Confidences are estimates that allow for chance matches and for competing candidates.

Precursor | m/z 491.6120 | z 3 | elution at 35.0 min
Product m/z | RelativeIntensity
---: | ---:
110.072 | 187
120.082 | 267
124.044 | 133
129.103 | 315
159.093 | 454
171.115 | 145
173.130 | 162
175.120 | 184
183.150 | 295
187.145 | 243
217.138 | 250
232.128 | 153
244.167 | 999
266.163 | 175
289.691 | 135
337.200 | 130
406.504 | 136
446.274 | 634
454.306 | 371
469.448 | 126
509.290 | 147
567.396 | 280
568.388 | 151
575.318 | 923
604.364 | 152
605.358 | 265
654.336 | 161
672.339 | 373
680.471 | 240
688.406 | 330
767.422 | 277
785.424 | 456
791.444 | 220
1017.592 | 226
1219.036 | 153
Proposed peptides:
1. TPPGYVGILEGITR | fairly confident, 90%
Modifications: none
Precursor mass error: +7.2 ppm
Order not fixed by the main ion series: T1-G7, G11-T13
Matched peaks: 171.115 [a2]; 175.120 [y1]; 446.274 [y4]; 575.318 [y5]; 672.339 [b7]; 688.406 [y6]; 785.424 [b8]

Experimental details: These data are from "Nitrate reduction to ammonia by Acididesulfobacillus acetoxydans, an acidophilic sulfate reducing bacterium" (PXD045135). The sample under study is from Acididesulfobacillus acetoxydans. The sample: strain: DSM 29876; material: cells; medium: anoxic basal medium with glycerol and yeast extract; time: mid-exponential phase; treatment: nitrate as electron acceptor (20 mM nitrate). Digest: trypsin. The measurements used Orbitrap Exploris 480 as the mass spectrometer and HCD for fragmentation.